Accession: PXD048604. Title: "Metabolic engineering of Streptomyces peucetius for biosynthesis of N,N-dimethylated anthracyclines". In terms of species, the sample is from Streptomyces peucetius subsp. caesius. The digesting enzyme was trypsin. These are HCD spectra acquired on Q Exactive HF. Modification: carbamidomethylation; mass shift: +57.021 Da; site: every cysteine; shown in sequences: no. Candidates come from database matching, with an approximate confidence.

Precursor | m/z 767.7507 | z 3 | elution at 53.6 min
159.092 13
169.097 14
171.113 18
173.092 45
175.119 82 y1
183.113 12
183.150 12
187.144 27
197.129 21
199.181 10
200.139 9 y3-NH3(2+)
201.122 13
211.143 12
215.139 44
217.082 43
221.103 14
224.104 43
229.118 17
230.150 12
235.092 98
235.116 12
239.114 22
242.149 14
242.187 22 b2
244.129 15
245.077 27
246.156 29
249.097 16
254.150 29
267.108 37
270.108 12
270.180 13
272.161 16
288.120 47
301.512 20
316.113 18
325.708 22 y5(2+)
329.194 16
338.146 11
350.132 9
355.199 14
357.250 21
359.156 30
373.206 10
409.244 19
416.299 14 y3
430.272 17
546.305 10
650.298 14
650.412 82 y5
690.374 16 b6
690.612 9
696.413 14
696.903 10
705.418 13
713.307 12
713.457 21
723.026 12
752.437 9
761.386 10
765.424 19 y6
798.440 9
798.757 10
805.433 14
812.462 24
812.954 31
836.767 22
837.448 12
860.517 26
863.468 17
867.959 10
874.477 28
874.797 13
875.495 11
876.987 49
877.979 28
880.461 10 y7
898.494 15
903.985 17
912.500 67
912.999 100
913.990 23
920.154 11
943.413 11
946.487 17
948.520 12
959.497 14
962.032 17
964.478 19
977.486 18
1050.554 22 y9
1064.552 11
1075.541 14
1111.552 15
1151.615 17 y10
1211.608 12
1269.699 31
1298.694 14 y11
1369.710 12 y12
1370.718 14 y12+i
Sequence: LKLDGYEIAFTGLDDPHIKR, probability 99%
Elemental formula: C105H165N27O31
Precursor mass error: +6.0 ppm
Taxon: Streptomyces peucetius